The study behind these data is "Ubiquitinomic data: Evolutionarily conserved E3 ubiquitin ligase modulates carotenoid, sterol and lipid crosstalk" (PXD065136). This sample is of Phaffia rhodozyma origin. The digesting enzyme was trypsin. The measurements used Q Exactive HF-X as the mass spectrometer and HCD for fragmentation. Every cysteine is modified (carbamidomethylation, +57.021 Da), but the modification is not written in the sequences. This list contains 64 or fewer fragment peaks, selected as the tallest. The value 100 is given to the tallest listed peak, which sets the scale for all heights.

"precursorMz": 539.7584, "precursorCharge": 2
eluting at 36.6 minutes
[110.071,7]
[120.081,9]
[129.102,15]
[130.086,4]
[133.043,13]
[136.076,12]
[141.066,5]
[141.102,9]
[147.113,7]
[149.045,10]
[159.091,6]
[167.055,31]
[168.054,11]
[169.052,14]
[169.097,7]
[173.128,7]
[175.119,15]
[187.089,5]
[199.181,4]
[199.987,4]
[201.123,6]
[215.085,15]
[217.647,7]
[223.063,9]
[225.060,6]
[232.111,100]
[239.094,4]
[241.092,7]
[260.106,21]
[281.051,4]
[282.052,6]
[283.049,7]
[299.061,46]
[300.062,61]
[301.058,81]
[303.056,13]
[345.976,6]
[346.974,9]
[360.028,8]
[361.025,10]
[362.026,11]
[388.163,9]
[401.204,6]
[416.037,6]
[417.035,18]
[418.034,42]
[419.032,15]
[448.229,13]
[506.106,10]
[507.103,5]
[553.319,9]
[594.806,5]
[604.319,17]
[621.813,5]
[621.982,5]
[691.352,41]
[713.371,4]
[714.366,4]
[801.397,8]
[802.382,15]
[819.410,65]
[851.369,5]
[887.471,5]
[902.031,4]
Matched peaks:
m/z 175.119: y1
m/z 448.229: y3
m/z 604.319: y5
m/z 691.352: y6
m/z 819.410: y7
m/z 260.106: b2
m/z 388.163: b3
m/z 801.397: y7-H2O
m/z 802.382: y7-NH3
m/z 401.204: y7-H2O 2+
m/z 133.043: a1
m/z 232.111: a2
m/z 159.091: Imm-W
Call: CVQSGVSWR 0.99
Chemical formula: C45H71N15O14S | Calculated monoisotopic mass: 1077.5026 Da | Precursor mass error: -0.3 ppm | Explained intensity: 35% | Bond coverage: 5 of 8 | Species: Phaffia rhodozyma